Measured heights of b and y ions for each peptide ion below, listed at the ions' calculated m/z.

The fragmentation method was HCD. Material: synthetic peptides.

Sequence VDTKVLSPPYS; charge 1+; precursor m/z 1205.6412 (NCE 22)
1) (444.245 23) (b4+)
2) (463.219 999) (y4+)
3) (543.314 118) (b5+)
4) (550.251 87) (y5+)
5) (656.398 253) (b6+)
6) (663.335 26) (y6+)
7) (743.430 732) (b7+)
8) (762.403 30) (y7+)
9) (840.483 78) (b8+)
10) (991.546 186) (y9+)
11) (1100.599 133) (b10+)

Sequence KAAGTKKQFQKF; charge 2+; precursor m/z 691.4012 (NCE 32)
1) (271.176 97) (b3+)
2) (294.181 481) (y2+)
3) (422.240 90) (y3+)
4) (527.806 68) (y8++)
5) (544.814 458) (b10++)
6) (556.317 75) (y9++)
7) (557.341 144) (b6+)
8) (591.835 259) (y10++)
9) (608.862 999) (b11++)
10) (627.354 309) (y11++)
11) (685.436 72) (b7+)
12) (813.494 104) (b8+)
13) (825.462 88) (y6+)
14) (953.557 80) (y7+)
15) (960.562 264) (b9+)
16) (1088.621 330) (b10+)
17) (1111.626 84) (y9+)
18) (1182.663 127) (y10+)
19) (1253.700 130) (y11+)

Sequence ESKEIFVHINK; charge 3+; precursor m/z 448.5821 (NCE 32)
1) (147.113 409) (y1+)
2) (217.082 34) (b2+)
3) (256.153 897) (y4++)
4) (261.156 874) (y2+)
5) (294.155 4) (b5++)
6) (305.687 190) (y5++)
7) (345.177 120) (b3+)
8) (374.240 695) (y3+)
9) (379.221 189) (y6++)
10) (417.224 5) (b7++)
11) (435.763 90) (y7++)
12) (474.219 170) (b4+)
13) (485.753 51) (b8++)
14) (500.285 95) (y8++)
15) (511.299 999) (y4+)
16) (542.295 71) (b9++)
17) (564.332 60) (y9++)
18) (587.304 106) (b5+)
19) (599.317 97) (b10++)
20) (607.848 19) (y10++)
21) (610.367 367) (y5+)
22) (734.372 56) (b6+)
23) (757.436 246) (y6+)
24) (833.440 36) (b7+)
25) (870.520 47) (y7+)
26) (970.499 7) (b8+)
27) (999.562 49) (y8+)

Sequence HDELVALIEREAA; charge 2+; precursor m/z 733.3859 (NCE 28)
1) (161.092 85) (y2+)
2) (253.093 920) (b2+)
3) (382.136 433) (b3+)
4) (446.236 184) (y4+)
5) (495.220 616) (b4+)
6) (575.278 189) (y5+)
7) (588.822 175) (b10++)
8) (594.288 584) (b5+)
9) (653.344 407) (b11++)
10) (665.325 318) (b6+)
11) (688.362 419) (y6+)
12) (688.862 741) (b12++)
13) (778.409 235) (b7+)
14) (801.446 481) (y7+)
15) (872.484 999) (y8+)
16) (891.493 191) (b8+)
17) (971.552 842) (y9+)
18) (1084.636 489) (y10+)
19) (1213.679 695) (y11+)
20) (1328.706 581) (y12+)

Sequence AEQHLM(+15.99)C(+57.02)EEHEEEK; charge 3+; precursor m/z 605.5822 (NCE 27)
1) (147.113 288) (y1+)
2) (201.087 476) (b2+)
3) (276.155 558) (y2+)
4) (336.153 206) (y5++)
5) (466.204 230) (b4+)
6) (534.241 155) (y4+)
7) (545.211 198) (y8++)
8) (579.289 320) (b5+)
9) (618.729 243) (y9++)
10) (641.253 151) (b10++)
11) (671.299 259) (y5+)
12) (675.271 480) (y10++)
13) (705.774 209) (b11++)
14) (743.800 940) (y11++)
15) (770.296 999) (b12++)
16) (800.342 306) (y6+)
17) (807.830 447) (y12++)
18) (834.817 815) (b13++)

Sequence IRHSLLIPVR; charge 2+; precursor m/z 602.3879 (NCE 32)
1) (175.119 999) (y1+)
2) (270.192 348) (b2+)
3) (360.729 48) (b6++)
4) (371.240 284) (y3+)
5) (417.271 44) (b7++)
6) (465.798 29) (b8++)
7) (467.795 200) (y8++)
8) (484.324 87) (y4+)
9) (494.283 58) (b4+)
10) (545.846 65) (y9++)
11) (597.408 109) (y5+)
12) (607.367 66) (b5+)
13) (710.492 136) (y6+)
14) (720.452 222) (b6+)
15) (797.524 335) (y7+)
16) (833.536 436) (b7+)
17) (934.583 710) (y8+)
18) (1029.657 231) (b9+)

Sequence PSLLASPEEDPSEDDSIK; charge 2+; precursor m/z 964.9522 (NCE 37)
1) (147.113 86) (y1+)
2) (185.092 548) (b2+)
3) (260.197 38) (y2+)
4) (298.176 630) (b3+)
5) (347.229 119) (y3+)
6) (411.260 135) (b4+)
7) (462.256 137) (y4+)
8) (482.297 55) (b5+)
9) (569.329 32) (b6+)
10) (577.283 128) (y5+)
11) (680.791 12) (y12++)
12) (706.325 84) (y6+)
13) (793.357 41) (y7+)
14) (890.410 999) (y8+)
15) (1005.437 91) (y9+)
16) (1134.480 62) (y10+)
17) (1263.522 44) (y11+)
18) (1360.575 210) (y12+)
19) (1447.607 96) (y13+)
20) (1518.644 58) (y14+)

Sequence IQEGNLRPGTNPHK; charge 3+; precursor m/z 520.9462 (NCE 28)
1) (147.113 23) (y1+)
2) (242.150 150) (b2+)
3) (284.172 4) (y2+)
4) (371.193 19) (b3+)
5) (375.698 9) (y7++)
6) (381.224 23) (y3+)
7) (406.225 8) (b7++)
8) (453.749 13) (y8++)
9) (483.262 39) (b9++)
10) (495.267 2) (y4+)
11) (510.291 20) (y9++)
12) (542.257 2) (b5+)
13) (567.312 14) (y10++)
14) (590.807 4) (b11++)
15) (595.823 170) (y11++)
16) (596.315 117) (y5+)
17) (639.333 3) (b12++)
18) (653.337 9) (y6+)
19) (660.344 999) (y12++)
20) (707.863 15) (b13++)
21) (724.374 373) (y13++)
22) (750.389 28) (y7+)
23) (811.442 2) (b7+)

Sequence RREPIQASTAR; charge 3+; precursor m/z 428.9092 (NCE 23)
1) (157.108 93) (b2++)
2) (175.119 632) (y1+)
3) (221.630 935) (b3++)
4) (313.210 117) (b2+)
5) (326.698 151) (b5++)
6) (390.727 249) (b6++)
7) (422.238 95) (y8++)
8) (426.246 137) (b7++)
9) (434.236 402) (y4+)
10) (469.762 87) (b8++)
11) (505.273 723) (y5+)
12) (520.286 322) (b9++)
13) (555.804 999) (b10++)
14) (564.810 348) (y10++)
15) (633.331 489) (y6+)
16) (843.468 517) (y8+)

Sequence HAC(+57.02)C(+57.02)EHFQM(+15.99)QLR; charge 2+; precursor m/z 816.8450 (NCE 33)
1) (175.119 257) (y1+)
2) (209.103 999) (b2+)
3) (288.203 59) (y2+)
4) (369.134 90) (b3+)
5) (416.262 68) (y3+)
6) (529.165 69) (b4+)
7) (563.297 65) (y4+)
8) (609.218 46) (b9++)
9) (658.207 218) (b5+)
10) (691.356 89) (y5+)
11) (712.797 212) (y10++)
12) (748.316 198) (y11++)
13) (795.266 110) (b6+)
14) (838.424 136) (y6+)
15) (942.335 112) (b7+)
16) (975.483 146) (y7+)
17) (1104.526 64) (y8+)
18) (1264.556 72) (y9+)
19) (1424.587 114) (y10+)

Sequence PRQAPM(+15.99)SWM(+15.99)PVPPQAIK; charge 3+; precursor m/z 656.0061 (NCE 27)
1) (147.113 157) (y1+)
2) (254.161 48) (b2+)
3) (327.203 73) (y6++)
4) (331.234 25) (y3+)
5) (349.176 46) (b6++)
6) (392.692 36) (b7++)
7) (425.263 118) (y8++)
8) (453.257 171) (b4+)
9) (485.732 189) (b8++)
10) (498.781 97) (y9++)
11) (556.345 36) (y5+)
12) (559.250 572) (b9++)
13) (607.776 54) (b10++)
14) (635.337 250) (y11++)
15) (653.398 999) (y6+)
16) (657.310 844) (b11++)
17) (697.345 153) (b6+)
18) (754.363 55) (b13++)
19) (757.381 89) (y13++)
20) (784.377 137) (b7+)
21) (818.392 63) (b14++)
22) (849.519 791) (y8+)
23) (970.456 82) (b8+)
24) (996.555 107) (y9+)
25) (1117.492 104) (b9+)

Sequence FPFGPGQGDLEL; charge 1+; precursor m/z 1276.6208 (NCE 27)
1) (245.128 38) (b2+)
2) (449.218 37) (b4+)
3) (546.271 43) (b5+)
4) (546.277 43) (y5+)
5) (603.293 120) (b6+)
6) (731.351 447) (b7+)
7) (731.357 447) (y7+)
8) (788.373 126) (b8+)
9) (828.410 893) (y8+)
10) (885.431 999) (y9+)
11) (903.400 522) (b9+)
12) (1016.484 265) (b10+)
13) (1032.500 324) (y10+)
14) (1129.552 445) (y11+)
15) (1145.526 558) (b11+)

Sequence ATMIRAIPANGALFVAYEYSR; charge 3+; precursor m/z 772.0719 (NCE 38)
1) (173.092 53) (b2+)
2) (175.119 383) (y1+)
3) (262.151 105) (y2+)
4) (425.214 311) (y3+)
5) (427.749 75) (b8++)
6) (548.800 534) (b11++)
7) (554.257 223) (y4+)
8) (573.318 95) (b5+)
9) (584.319 161) (b12++)
10) (644.355 199) (b6+)
11) (717.320 475) (y5+)
12) (757.439 923) (b7+)
13) (788.357 999) (y6+)
14) (887.426 699) (y7+)
15) (925.529 277) (b9+)
16) (1034.494 764) (y8+)
17) (1096.593 198) (b11+)
18) (1147.578 249) (y9+)
19) (1167.630 498) (b12+)
20) (1275.637 45) (y11+)
21) (1280.714 123) (b13+)

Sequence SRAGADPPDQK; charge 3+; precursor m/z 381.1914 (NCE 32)
1) (147.113 97) (y1+)
2) (158.092 35) (b3++)
3) (186.603 7) (b4++)
4) (222.122 24) (b5++)
5) (244.140 71) (b2+)
6) (275.171 237) (y2+)
7) (279.635 14) (b6++)
8) (292.656 183) (y5++)
9) (315.178 29) (b3+)
10) (372.199 221) (b4+)
11) (390.198 121) (y3+)
12) (434.201 22) (b9++)
13) (443.236 416) (b5+)
14) (487.251 561) (y4+)
15) (558.263 999) (b6+)
16) (584.304 304) (y5+)
17) (655.316 21) (b7+)